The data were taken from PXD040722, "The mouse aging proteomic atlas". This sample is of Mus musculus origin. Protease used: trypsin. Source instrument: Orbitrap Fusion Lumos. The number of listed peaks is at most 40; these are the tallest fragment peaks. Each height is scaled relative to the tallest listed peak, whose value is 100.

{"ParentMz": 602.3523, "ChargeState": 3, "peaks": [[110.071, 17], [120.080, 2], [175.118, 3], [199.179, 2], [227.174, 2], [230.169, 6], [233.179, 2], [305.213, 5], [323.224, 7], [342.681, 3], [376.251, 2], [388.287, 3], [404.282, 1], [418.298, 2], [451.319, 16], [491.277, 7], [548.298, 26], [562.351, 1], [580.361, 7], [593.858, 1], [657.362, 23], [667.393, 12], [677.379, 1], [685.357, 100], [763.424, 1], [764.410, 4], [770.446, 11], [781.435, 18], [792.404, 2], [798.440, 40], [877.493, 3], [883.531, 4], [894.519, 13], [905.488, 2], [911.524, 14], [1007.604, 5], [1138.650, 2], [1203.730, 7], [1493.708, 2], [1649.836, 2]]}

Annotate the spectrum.
110.07	H immonium
199.18	int(LL-CO)
227.17	int(LL)
305.21	whole tag
376.25	b1
451.32	y1
491.28	b2
548.30	b3
562.35	y2-H2O
580.36	y2
657.36	a4
667.39	y3
685.36	b4
763.42	y4-H2O
764.41	y4-NH3
770.45	a5
781.44	y4
798.44	b5
877.49	y5-NH3
883.53	a6
894.52	y5
911.52	b6
1007.60	y6
1138.65	b8

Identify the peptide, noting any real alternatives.
[+304.2071]-AN[+0.9840]GHLLLNSEK[+304.2071]
Assignment confidence: 0.99

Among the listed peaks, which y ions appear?
y1, y2, y3, y4, y5 and y6.